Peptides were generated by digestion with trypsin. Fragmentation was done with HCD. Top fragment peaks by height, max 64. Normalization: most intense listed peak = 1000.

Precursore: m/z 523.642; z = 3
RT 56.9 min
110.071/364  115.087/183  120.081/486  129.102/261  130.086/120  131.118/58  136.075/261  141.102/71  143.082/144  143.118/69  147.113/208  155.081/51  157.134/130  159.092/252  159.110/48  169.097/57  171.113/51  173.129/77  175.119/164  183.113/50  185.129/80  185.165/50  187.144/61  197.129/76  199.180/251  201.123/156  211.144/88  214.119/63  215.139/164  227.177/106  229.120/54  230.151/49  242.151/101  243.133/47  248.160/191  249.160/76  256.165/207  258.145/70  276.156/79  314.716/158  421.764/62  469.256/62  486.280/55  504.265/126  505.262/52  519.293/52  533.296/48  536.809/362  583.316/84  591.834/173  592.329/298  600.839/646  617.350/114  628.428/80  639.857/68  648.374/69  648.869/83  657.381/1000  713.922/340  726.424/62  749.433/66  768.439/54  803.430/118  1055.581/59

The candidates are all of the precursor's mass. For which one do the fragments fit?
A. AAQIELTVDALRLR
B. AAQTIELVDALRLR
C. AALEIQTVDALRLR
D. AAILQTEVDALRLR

D, i.e. AAILQTEVDALRLR.

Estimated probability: 0.99
Assignments: a2 (115.087), b2 (143.082), internal AI-28 (157.134), y1 (175.119), internal AI (185.129), internal IL-28 (199.180), internal EV-28 (201.123), internal IL (227.177), internal EV (229.120), internal LQ (242.151), b3 (256.165), y5(2+) (314.716), y7(2+) (421.764), y8(2+) (486.280), y9(2+) (536.809), y10-18(2+) (591.834), y10-17(2+) (592.329), y10(2+) (600.839), y5 (628.428), y11-18(2+) (648.374), y11-17(2+) (648.869), y11(2+) (657.381), y12(2+) (713.922), y6-17 (726.424), y9-17 (1055.581)